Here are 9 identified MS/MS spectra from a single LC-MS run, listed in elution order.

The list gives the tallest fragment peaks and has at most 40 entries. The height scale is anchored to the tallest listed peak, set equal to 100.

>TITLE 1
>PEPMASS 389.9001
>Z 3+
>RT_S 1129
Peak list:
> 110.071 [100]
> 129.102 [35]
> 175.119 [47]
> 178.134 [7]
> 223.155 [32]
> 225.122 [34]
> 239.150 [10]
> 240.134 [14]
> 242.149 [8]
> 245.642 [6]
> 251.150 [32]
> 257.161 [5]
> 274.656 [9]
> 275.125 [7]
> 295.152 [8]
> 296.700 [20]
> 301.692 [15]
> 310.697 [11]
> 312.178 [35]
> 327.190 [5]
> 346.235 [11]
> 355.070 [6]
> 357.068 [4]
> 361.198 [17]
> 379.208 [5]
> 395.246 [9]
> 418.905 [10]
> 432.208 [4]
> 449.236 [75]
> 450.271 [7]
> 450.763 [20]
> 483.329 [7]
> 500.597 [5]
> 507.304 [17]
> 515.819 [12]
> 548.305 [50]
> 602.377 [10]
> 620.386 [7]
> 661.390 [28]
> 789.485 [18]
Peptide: HLQKLVHHR
P(correct): 0.99
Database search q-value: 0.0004 | Order not shown by the fragments: none
Assigned peaks: {"H immonium": 110.071, "y(3)": 449.236, "y(4)": 548.305, "y(1)": 175.119, "y(2)": 312.178, "y(3) 2+": 225.122, "b(2)": 251.150, "a(2)": 223.155, "y(5)": 661.390, "y(7)-NH3 2+": 450.763, "y(6)": 789.485, "b(3)-H2O": 361.198, "b(4)": 507.304, "b(5)-H2O 2+": 301.692, "y(8) 2+": 515.819, "b(5) 2+": 310.697, "b(5)-H2O": 602.377, "y(6) 2+": 395.246, "y(4) 2+": 274.656, "y(2)-NH3": 295.152, "int LQ": 242.149, "int LQKL": 483.329, "b(5)": 620.386, "int HH": 275.125, "b(4)-NH3 2+": 245.642, "b(3)": 379.208, "int QK": 257.161, "y(3)-NH3": 432.208}

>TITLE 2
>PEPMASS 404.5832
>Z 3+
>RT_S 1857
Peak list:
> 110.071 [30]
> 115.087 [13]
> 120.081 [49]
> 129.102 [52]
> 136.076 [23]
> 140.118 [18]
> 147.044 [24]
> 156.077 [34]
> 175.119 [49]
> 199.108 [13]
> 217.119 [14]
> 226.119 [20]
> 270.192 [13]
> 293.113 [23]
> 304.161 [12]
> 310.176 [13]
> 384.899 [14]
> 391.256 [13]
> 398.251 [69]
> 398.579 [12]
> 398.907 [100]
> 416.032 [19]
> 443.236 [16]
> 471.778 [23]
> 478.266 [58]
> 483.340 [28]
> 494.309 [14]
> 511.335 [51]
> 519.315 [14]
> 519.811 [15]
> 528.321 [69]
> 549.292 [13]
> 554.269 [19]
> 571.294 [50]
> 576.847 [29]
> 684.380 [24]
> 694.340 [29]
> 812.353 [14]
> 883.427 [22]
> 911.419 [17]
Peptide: RLQIIQRER
P(correct): 0.99
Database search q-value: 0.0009 | Order not shown by the fragments: I5-R7
Assigned peaks: {"prec-NH3 3+": 398.907, "y(8) 2+": 528.321, "b(3)": 398.251, "b(4)": 511.335, "y(4)-NH3": 571.294, "y(1)": 175.119, "a(4)": 483.340, "y(5)-NH3": 684.380, "y(7) 2+": 471.778, "y(3)-NH3": 443.236, "y(8)-NH3 2+": 519.811, "b(4)-NH3": 494.309, "b(8) 2+": 519.315, "b(2)": 270.192, "y(2)": 304.161, "prec-H2O 3+": 398.579}

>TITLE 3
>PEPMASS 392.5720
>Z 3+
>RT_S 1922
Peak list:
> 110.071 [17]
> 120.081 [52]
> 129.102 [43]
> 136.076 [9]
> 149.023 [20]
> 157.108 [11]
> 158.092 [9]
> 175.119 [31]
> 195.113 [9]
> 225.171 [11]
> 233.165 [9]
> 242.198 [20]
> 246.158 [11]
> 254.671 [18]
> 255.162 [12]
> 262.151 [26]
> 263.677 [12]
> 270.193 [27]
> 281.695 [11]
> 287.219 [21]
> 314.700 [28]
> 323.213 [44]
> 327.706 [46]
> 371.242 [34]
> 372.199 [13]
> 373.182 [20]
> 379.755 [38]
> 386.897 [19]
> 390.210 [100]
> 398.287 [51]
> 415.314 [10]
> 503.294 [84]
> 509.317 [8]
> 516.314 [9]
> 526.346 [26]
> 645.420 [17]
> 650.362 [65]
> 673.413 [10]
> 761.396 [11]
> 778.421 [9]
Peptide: RIKQFLQSR
P(correct): 0.99
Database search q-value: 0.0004 | Order not shown by the fragments: R1-I2
Assigned peaks: {"y(3)": 390.210, "y(4)": 503.294, "y(5)": 650.362, "F immonium": 120.081, "b(3)": 398.287, "y(1)": 175.119, "b(2)": 270.193, "y(2)": 262.151, "b(4)": 526.346, "a(2)": 242.198, "y(3)-NH3": 373.182, "prec-NH3 3+": 386.897, "b(4)-H2O 2+": 254.671, "a(5)": 645.420, "y(3)-H2O": 372.199, "b(4)-NH3 2+": 255.162, "b(4) 2+": 263.677, "y(6)-NH3": 761.396, "y(1)-H2O": 157.108, "b(5)": 673.413, "y(1)-NH3": 158.092, "y(6)": 778.421, "b(4)-NH3": 509.317}

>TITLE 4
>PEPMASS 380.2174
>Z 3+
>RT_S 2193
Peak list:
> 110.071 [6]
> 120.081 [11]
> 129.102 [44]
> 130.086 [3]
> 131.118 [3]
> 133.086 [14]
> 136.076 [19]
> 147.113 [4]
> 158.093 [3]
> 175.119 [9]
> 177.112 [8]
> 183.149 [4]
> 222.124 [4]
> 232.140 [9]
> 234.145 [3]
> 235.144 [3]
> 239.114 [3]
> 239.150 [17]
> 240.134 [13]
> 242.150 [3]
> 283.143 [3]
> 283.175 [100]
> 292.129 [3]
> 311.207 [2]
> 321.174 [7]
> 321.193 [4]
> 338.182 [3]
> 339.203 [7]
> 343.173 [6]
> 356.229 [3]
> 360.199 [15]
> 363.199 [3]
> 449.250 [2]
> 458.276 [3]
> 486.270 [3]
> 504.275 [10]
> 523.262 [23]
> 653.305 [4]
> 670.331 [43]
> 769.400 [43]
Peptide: IQKVFYQGR
P(correct): 0.99
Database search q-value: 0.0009 | Order not shown by the fragments: I1-Q2
Assigned peaks: {"y(5)": 670.331, "y(6)": 769.400, "y(4)": 523.262, "Y immonium": 136.076, "y(3)": 360.199, "F immonium": 120.081, "y(2)": 232.140, "y(1)": 175.119, "b(3)-NH3 2+": 177.112, "y(3)-NH3": 343.173, "y(5)-NH3": 653.305, "int QKV": 356.229, "b(2)": 242.150, "y(1)-NH3": 158.093, "int YQ": 292.129, "y(7) 2+": 449.250}

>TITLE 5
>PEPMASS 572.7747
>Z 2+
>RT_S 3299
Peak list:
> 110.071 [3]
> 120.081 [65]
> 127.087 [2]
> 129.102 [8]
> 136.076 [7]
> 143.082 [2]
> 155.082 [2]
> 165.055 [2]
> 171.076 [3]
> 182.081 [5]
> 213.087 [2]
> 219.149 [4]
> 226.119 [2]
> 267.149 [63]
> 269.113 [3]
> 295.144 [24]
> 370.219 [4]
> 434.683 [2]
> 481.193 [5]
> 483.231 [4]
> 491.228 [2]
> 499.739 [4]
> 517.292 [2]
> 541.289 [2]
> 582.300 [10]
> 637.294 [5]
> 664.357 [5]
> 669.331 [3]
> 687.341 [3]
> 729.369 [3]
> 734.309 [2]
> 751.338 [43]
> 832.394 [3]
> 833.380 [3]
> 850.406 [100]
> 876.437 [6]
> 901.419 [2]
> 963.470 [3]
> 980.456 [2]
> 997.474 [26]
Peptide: FFVNRPDSY
P(correct): 0.99
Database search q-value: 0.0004 | Order not shown by the fragments: P6-D7
Assigned peaks: {"y(7)": 850.406, "F immonium": 120.081, "a(2)": 267.149, "y(6)": 751.338, "y(8)": 997.474, "b(2)": 295.144, "Y immonium": 136.076, "b(7)": 876.437, "y(1)": 182.081, "y(5)": 637.294, "y(4)": 481.193, "b(5)": 664.357, "int NRPD": 483.231, "int VNR": 370.219, "y(7)-NH3": 833.380, "y(7)-H2O": 832.394, "y(2)": 269.113, "b(8)": 963.470, "y(6)-NH3": 734.309, "int FVNR": 517.292, "int PD": 213.087, "y(8)-NH3": 980.456, "b(4)-NH3": 491.228}

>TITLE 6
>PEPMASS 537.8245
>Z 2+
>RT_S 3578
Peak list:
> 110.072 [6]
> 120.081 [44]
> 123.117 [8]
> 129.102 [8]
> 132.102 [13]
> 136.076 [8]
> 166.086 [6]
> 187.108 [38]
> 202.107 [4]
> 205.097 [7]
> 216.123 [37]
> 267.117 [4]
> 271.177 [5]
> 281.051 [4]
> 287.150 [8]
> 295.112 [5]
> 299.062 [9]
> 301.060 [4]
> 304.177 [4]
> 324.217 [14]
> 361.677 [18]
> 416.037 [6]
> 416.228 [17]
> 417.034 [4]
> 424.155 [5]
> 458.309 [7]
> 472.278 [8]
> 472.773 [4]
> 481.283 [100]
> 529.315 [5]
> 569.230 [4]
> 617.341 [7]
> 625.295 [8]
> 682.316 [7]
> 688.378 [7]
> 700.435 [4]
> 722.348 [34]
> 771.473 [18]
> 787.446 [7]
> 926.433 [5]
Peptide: FRALEAVRL
P(correct): 0.99
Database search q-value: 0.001 | Order not shown by the fragments: F1-R2, L4-E5
Assigned peaks: {"F immonium": 120.081, "y(7)": 771.473, "y(1)": 132.102, "b(8) 2+": 472.278, "b(2)-NH3": 287.150, "y(4)": 458.309, "b(6)": 688.378, "b(5)": 617.341, "b(7)": 787.446, "prec-NH3 2+": 529.315, "y(2)-NH3": 271.177, "y(6)": 700.435, "b(2)": 304.177}

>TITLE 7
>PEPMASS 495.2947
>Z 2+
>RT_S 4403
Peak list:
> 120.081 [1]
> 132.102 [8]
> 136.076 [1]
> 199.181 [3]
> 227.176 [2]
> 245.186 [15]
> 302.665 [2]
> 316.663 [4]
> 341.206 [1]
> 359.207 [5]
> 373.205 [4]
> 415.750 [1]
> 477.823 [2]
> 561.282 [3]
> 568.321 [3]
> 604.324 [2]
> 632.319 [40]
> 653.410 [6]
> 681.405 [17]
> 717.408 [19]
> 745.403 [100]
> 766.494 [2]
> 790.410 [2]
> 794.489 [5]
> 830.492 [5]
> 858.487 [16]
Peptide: M(ox)RSLGALLL
P(correct): 0.98
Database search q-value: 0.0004 | Order not shown by the fragments: M1-G5
Assigned peaks: {"b(7)": 745.403, "b(6)": 632.319, "a(7)": 717.408, "b(7)-CH4SO": 681.405, "b(8)": 858.487, "y(2)": 245.186, "y(1)": 132.102, "b(8)-CH4SO": 794.489, "a(8)": 830.492, "b(7) 2+": 373.205, "b(6) 2+": 316.663, "b(5)": 561.282, "b(6)-CH4SO": 568.321, "a(6)": 604.324, "y(2)-H2O": 227.176}

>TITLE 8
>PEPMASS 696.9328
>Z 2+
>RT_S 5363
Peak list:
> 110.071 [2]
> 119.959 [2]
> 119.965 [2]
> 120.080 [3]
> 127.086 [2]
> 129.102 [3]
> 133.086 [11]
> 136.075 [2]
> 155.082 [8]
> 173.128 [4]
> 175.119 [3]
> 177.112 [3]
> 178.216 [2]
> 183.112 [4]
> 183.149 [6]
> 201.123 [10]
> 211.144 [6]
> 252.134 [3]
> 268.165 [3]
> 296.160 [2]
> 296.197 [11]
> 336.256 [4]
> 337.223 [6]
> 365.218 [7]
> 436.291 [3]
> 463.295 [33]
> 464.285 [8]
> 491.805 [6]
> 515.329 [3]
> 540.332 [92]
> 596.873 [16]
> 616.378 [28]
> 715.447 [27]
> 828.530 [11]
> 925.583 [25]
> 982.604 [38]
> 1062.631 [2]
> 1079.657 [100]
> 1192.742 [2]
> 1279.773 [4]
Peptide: ISLPGPLVTNLLR
P(correct): 0.99
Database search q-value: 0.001 | Order not shown by the fragments: N10-L12
Assigned peaks: {"y(10)": 1079.657, "y(10) 2+": 540.332, "y(9)": 982.604, "y(8) 2+": 463.295, "y(5)": 616.378, "y(6)": 715.447, "y(8)": 925.583, "y(11) 2+": 596.873, "b(3)-H2O": 296.197, "y(7)": 828.530, "b(2)": 201.123, "int PGPLV": 464.285, "int PG": 155.082, "int LPGP": 365.218, "int LP-CO": 183.149, "int LP": 211.144, "y(9) 2+": 491.805, "b(2)-H2O": 183.112, "a(2)": 173.128, "y(12)": 1279.773, "y(4)": 515.329, "int PGP": 252.134, "y(1)": 175.119, "int LPG": 268.165, "y(11)": 1192.742, "y(10)-NH3": 1062.631, "int PG-CO": 127.086}

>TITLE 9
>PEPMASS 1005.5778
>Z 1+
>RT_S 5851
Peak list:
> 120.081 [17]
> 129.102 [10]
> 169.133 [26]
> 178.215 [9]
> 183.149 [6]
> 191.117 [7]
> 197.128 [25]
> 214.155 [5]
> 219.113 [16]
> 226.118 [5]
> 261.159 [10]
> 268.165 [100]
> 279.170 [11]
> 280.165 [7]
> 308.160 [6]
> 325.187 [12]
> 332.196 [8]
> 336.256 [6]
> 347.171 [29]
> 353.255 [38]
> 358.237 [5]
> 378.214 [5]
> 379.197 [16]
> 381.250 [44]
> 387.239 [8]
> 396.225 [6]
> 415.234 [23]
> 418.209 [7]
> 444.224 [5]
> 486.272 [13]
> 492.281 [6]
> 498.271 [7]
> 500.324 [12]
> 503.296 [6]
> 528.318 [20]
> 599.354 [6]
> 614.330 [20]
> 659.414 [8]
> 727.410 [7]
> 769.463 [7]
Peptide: FAQPVAIFL
P(correct): 0.99
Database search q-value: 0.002 | Order not shown by the fragments: F1-A2, V5-A6, F8-L9
Assigned peaks: {"int PVA": 268.165, "int PVAI": 381.250, "b(3)": 347.171, "b(6)": 614.330, "int PVAIF": 528.318, "F immonium": 120.081, "b(2)": 219.113, "int QPV": 325.187, "y(2)": 279.170, "y(2)-H2O": 261.159, "int AIF": 332.196, "y(6)": 659.414, "b(7)": 727.410, "a(2)": 191.117, "int AQPV": 396.225, "b(4)": 444.224}

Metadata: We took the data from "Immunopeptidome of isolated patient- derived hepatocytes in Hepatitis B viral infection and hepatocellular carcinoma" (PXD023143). Taxon: Homo sapiens. The study maps HLA class I peptides presented by primary hepatocytes isolated from liver tissue of patients with HBV infection and/or hepatocellular carcinoma, to find HBV-derived and tumour-associated antigen peptides for immunotherapy. Hepatocytes from tumour-free and tumour tissues were isolated without perfusion, HLA-I complexes were immunoprecipitated, and the eluted peptides were identified by LC-MS/MS. Sample conditions: extract: HLA-I bound peptides (immunoprecipitation). No enzymatic digestion preceded the measurement of these peptides. Acquisition: HCD on Orbitrap Fusion Lumos.